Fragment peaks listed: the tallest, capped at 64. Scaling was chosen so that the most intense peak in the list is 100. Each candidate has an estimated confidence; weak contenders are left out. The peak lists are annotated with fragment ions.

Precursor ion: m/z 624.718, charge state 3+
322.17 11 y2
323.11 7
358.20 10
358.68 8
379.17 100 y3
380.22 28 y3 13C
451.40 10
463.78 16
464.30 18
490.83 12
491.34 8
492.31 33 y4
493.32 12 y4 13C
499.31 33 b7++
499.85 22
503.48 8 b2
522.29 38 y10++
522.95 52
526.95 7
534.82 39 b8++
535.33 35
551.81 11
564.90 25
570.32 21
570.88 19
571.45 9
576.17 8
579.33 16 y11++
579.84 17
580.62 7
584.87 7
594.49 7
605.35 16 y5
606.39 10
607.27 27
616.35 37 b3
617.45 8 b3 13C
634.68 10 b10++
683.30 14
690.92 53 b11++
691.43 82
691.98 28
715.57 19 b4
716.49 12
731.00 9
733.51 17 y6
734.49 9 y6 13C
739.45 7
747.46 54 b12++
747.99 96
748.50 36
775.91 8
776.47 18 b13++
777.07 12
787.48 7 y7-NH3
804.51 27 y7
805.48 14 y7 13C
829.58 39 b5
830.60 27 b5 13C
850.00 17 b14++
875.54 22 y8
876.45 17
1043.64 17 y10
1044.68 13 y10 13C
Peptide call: [+304.2071]-VVLVNPAAAQILGFR (confidence 99%)
Modified residues: a TMTpro tag on the N-terminus
Theoretical neutral mass: 1871.1317 Da
Cleavages seen: 12 of 14

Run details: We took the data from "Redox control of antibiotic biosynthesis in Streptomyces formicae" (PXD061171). Sample: Streptomyces formicae. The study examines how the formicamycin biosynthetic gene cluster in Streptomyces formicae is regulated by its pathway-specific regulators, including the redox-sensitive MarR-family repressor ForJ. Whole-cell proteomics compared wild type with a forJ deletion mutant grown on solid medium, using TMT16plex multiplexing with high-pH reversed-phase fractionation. The digest was prepared with trypsin. Spectra from Orbitrap Eclipse, fragmentation method CID. Expect fragment mass errors of up to 0.5 m/z.